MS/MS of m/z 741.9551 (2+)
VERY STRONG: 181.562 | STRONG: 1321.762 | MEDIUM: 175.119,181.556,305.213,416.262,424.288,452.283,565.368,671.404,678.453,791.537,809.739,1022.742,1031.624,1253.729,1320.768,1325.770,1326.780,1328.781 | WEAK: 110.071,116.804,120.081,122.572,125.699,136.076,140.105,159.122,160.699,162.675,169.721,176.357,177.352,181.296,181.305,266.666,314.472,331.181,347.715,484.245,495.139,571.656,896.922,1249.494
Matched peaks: 175.119 is y1; 416.262 is y3; 1031.624 is y8; 452.283 is b1; 565.368 is b2; 678.453 is b3; 791.537 is b4; 424.288 is a1; 120.081 is immonium F; 305.213 is tag ion
Call: [+304.2071]-FIIIFEQIR
How sure: 99%
Chemical formula: C66[13C]7H116N14[15N]2O16
Matched intensity: 27%
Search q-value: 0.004
From protein: Sterol O-acyltransferase 1 (SOAT1, P35610)
Location: 254-262
Precursor neutral mass: 1481.896 Da
Stretches of unproven order: F5-E6, Q7-I8

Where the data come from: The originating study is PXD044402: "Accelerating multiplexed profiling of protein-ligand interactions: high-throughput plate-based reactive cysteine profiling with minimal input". Sampled organism(s): Homo sapiens. HEK293T lysate (10–20 µg) treated with compounds (50 µM, 1 h), DBIA probe labelling, SP3 one-pot digestion (Lys-C/trypsin), TMT 18-plex labelling, streptavidin enrichment of probe-labelled cysteine peptides, fractionation, Orbitrap Eclipse LC-MS/MS. Sample details: strain: HEK293T; material: cell lysate; extract: DBIA-labelled cysteine peptides, streptavidin enrichment. The proteins were cleaved with trypsin. Which instrument and fragmentation? Orbitrap Eclipse and HCD.